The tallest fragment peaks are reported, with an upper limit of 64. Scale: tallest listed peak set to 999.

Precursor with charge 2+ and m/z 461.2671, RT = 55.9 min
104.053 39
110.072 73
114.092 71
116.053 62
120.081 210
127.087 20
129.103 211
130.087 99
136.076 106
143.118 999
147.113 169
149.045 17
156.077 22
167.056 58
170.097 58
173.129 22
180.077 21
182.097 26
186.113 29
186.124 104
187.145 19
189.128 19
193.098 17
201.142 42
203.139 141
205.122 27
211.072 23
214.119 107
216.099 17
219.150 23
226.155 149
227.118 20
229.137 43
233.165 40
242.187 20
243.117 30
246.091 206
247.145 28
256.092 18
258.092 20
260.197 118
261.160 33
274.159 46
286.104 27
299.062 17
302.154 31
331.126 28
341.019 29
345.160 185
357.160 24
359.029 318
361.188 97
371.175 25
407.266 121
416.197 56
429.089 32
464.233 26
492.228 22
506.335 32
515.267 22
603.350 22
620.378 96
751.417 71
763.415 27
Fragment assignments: imm(M) (104.053); imm(F) (120.081); y1-18 (129.103); y1-17 (130.087); a1 (143.118); y1 (147.113); internal-NV-28 (186.124); internal-NV (214.119); internal-VF-28 (219.150); internal-FL-28 (233.165); y2-18 (242.187); internal-MN (246.091); internal-VF (247.145); y2 (260.197); internal-FL (261.160); a2 (274.159); b2 (302.154); internal-MNV (345.160); internal-NVF (361.188); y3 (407.266); b3 (416.197); internal-MNVF (492.228); y4 (506.335); b4 (515.267); y5-17 (603.350); y5 (620.378); y6 (751.417)
Peptide: (+57.02)-LMNVFLK 45% / (+57.02)-IMNVFLK 45%
The sequence fits with Ile and with Leu.

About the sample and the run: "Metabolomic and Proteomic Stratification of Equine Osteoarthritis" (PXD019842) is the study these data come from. This one is from Equus caballus. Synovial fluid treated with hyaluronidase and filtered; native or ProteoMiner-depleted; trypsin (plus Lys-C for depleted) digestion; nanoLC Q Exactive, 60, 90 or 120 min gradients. Recorded for this sample: material: synovial fluid; extract: ProteoMiner depleted. The proteins were cleaved with trypsin. The instrument was Q Exactive.